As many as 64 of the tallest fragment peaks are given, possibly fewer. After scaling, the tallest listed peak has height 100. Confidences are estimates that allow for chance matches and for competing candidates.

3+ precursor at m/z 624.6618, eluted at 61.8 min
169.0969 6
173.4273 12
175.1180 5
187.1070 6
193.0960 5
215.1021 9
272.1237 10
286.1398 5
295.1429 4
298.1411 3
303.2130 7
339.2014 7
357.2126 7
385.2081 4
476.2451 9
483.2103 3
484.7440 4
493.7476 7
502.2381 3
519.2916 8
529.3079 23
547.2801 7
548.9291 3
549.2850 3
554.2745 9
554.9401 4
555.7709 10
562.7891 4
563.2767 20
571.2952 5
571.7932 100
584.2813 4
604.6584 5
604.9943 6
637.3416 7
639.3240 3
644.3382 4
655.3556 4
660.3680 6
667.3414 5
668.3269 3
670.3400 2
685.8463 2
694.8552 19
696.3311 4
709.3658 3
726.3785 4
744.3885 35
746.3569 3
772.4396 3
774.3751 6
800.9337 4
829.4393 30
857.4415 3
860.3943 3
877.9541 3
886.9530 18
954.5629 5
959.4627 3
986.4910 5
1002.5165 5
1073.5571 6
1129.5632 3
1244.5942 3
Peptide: VDGLVDTVATEKDPEKR (confidence 0.99)
Modifications: none; Molecular formula: C79H134N22O30; Calculated monoisotopic mass: 1870.9636 Da; Intensity explained: 40%; Bonds covered: 12 of 16; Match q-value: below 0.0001; From protein: ABC transporter, substrate-binding protein, family 5 (CLOSTASPAR_00501, C0CU52); Location: 423-439; Protein's organism: [Clostridium] asparagiforme
Fragment annotation: {"175.1180": "y1", "187.1070": "a2", "215.1021": "b2", "272.1237": "b3", "286.1398": "int. DGL", "303.2130": "y2", "357.2126": "a4", "385.2081": "b4", "529.3079": "y4", "637.3416": "y11^2", "644.3382": "y5", "685.8463": "y12-18^2", "694.8552": "y12^2", "744.3885": "y13^2", "800.9337": "y14^2", "829.4393": "y15^2", "877.9541": "y16-18^2", "886.9530": "y16^2", "1002.5165": "y8", "1073.5571": "y9"}

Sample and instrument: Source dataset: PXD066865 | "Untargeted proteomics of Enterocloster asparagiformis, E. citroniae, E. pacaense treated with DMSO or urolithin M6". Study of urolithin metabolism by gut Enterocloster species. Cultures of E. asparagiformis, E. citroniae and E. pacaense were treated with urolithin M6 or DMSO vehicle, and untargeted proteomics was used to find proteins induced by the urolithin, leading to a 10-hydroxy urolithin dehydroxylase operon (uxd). The sample: material: cell lysate; treatment: vehicle (DMSO); time: 4 h. Digested with trypsin. Run on Orbitrap Fusion.